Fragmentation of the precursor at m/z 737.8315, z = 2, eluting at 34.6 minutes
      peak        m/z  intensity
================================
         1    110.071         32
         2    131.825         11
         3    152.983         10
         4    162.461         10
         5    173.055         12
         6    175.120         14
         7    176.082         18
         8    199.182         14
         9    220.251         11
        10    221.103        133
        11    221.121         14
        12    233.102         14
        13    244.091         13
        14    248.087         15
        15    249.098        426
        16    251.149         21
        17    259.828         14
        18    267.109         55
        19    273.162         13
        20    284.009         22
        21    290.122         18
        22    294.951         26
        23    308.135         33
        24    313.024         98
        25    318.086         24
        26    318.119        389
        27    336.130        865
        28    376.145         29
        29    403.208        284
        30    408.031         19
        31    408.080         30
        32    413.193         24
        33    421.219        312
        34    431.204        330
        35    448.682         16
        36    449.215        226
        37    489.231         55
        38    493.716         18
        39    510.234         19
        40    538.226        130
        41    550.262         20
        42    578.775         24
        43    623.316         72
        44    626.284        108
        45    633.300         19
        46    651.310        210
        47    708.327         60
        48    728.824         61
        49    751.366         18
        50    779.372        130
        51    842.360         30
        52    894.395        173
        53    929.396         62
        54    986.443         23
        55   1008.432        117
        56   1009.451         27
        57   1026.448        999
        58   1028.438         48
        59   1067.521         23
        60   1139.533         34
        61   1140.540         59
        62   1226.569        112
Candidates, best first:
- (pyro)-QHSLPSSEHLGADGG 0.99
PTMs: cyclisation to pyroglutamate on the N-terminus
Theoretical neutral mass: 1473.6484 Da
Precursor error: +0.0 ppm
Protein: NCK-interacting protein with SH3 domain (NCKIPSD, Q9NZQ3)
Location: 145-159
Organism: Homo sapiens
Neutral mass: 1473.648 Da
Order taken from the database: Q1-H2, S7-E8, D13-G15
Annotation: 110.071 Imm-H; 173.055 int. DG; 221.103 a2; 244.091 int. GAD; 248.087 y3; 249.098 b2; 251.149 int. HL; 267.109 int. EH; 308.135 a3; 318.119 b3-H2O; 336.130 b3; 376.145 y5; 421.219 a4; 431.204 b4-H2O; 449.215 b4; 489.231 y6; 493.716 b9²⁺; 538.226 int. PSSEH; 550.262 b10²⁺; 578.775 b11²⁺; 626.284 y7; 633.300 b6; 651.310 int. PSSEHL; 728.824 parent-H2O²⁺; 842.360 y9; 929.396 y10; 986.443 b9; 1008.432 y11-H2O; 1026.448 y11; 1139.533 y12; 1226.569 y13

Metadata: Sample from Homo sapiens. Tandem mass spectra were obtained by HCD.